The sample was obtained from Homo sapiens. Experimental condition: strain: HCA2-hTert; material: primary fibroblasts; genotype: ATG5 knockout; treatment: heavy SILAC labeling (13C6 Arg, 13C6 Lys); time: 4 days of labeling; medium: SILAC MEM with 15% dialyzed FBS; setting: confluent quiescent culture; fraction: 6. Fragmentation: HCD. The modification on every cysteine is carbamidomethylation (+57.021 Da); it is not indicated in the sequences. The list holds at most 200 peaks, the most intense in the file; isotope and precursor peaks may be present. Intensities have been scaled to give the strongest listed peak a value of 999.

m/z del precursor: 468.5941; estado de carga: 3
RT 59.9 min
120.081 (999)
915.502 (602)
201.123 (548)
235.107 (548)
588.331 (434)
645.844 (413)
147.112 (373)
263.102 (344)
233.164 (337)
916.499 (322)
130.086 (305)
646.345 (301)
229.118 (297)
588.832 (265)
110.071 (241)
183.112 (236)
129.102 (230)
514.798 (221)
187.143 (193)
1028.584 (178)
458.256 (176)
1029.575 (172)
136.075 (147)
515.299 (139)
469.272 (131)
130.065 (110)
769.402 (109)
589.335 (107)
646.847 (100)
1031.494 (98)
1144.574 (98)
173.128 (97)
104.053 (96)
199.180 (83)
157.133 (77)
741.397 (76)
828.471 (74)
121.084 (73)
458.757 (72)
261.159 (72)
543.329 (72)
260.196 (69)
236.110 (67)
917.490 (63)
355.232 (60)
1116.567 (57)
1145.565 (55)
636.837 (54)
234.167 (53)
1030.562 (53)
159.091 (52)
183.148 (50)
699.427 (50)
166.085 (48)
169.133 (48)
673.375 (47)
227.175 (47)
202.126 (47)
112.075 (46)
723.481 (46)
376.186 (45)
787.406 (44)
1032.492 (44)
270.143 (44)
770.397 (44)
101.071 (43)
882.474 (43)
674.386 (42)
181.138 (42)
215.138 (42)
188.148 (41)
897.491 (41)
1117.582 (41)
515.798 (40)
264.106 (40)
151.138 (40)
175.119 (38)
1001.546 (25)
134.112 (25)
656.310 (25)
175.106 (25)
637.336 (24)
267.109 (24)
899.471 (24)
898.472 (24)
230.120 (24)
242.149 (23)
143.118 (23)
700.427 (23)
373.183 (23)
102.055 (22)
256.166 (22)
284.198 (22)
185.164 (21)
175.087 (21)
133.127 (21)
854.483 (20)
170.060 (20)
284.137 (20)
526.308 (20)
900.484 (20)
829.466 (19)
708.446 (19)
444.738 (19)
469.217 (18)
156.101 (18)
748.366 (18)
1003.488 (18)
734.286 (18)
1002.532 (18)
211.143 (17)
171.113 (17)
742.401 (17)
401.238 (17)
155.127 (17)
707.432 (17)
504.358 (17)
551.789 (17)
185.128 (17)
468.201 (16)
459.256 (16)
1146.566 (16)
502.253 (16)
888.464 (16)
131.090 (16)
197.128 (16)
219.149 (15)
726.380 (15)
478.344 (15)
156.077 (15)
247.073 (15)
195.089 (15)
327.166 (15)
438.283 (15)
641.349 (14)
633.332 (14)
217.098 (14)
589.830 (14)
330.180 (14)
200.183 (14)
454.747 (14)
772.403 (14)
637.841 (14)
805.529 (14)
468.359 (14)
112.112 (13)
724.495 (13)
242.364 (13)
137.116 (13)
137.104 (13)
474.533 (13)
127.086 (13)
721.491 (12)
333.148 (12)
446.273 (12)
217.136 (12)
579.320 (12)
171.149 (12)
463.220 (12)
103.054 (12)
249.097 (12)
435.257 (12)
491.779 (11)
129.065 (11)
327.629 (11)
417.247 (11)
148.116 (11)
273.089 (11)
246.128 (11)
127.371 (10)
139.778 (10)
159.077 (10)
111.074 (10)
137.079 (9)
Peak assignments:
147.112,y1
260.196,y2
446.273,y3
543.329,y4
699.427,y5
828.471,y6
915.502,y7
458.256,y7^2+
1028.584,y8
514.798,y8^2+
588.331,y9^2+
645.844,y10^2+
229.118,b2
376.186,b3
1144.574,b9
129.102,y1-18
130.086,y1-17
897.491,y7-18
898.472,y7-17
579.320,y9-18^2+
636.837,y10-18^2+
201.123,a2
233.164,int(FL-28)
235.107,int(DF-28)
261.159,int(FL)
263.102,int(DF)
284.137,int(PW)
373.183,int(SER)
463.220,int(DFLS)
102.055,immonium E
120.081,immonium F
159.091,immonium W
121.084,immonium F 13C
131.090,y1-17 13C
148.116,y1 13C
202.126,a2 13C
230.120,b2 13C
234.167,int(FL-28) 13C
236.110,int(DF-28) 13C
264.106,int(DF) 13C
458.757,y7^2+ 13C
459.256,y7^2+ 13C2
515.299,y8^2+ 13C
515.798,y8^2+ 13C2
588.832,y9^2+ 13C
589.335,y9^2+ 13C2
637.336,y10-18^2+ 13C
637.841,y10-18^2+ 13C2
646.345,y10^2+ 13C
646.847,y10^2+ 13C2
700.427,y5 13C
899.471,y7-17 13C
916.499,y7 13C
Proposed peptide: LDFLSERPWIK
Probability: 0.99
Modified residues: none | Explained intensity: 66% | From protein: Adipocyte plasma membrane-associated protein (APMAP, Q9HDC9) | Location: 332-342 | Order not shown by the fragments: none